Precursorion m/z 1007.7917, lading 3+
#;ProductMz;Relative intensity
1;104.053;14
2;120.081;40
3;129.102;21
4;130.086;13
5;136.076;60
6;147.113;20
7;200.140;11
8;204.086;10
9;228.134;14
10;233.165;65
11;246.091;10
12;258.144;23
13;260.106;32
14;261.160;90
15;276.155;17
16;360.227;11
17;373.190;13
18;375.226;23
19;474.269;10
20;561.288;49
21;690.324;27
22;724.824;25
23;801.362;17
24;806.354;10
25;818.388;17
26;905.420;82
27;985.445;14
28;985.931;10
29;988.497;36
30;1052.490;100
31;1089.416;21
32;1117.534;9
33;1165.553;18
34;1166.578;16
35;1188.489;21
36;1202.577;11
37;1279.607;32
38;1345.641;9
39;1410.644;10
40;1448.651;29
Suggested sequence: LFVGGVKDGDTEDDYMNLFSQEGEVEK (prob. 0.99)
Modifications: none
Chemical formula: C131H197N31O49S
Mass error: -2.1 ppm
Bond coverage: 16 of 26
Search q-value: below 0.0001
Protein match: RRM domain-containing protein (DPMN_153994, A0A9D4J5B4)
Location: 108-134
Residues whose order the peaks leave open: L1-F2, V6-D10, T11-D14, G23-E24
Peaks accounted for:
y9	1052.490
b2	261.160
y8	905.420
a2	233.165
Imm-Y	136.076
y5	561.288
Imm-F	120.081
b10	988.497
y11	1279.607
b14	1448.651
y6	690.324
b14 2+	724.824
y2-H2O	258.144
y3	375.226
y1-H2O	129.102
y1	147.113
y10	1165.553
y7	818.388
y7-NH3	801.362
y2	276.155
Imm-M	104.053
b18 2+	985.445
int NL	228.134
y1-NH3	130.086
b3	360.227
int NL-CO	200.140
b15 2+	806.354
int MN	246.091
b5	474.269
y12	1410.644

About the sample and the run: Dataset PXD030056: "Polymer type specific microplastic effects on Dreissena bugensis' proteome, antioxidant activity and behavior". Sample origin: Dreissena rostriformis bugensis. Sample conditions: material: digestive gland. Digestion of the proteins employed trypsin. Measured on Q Exactive HF-X.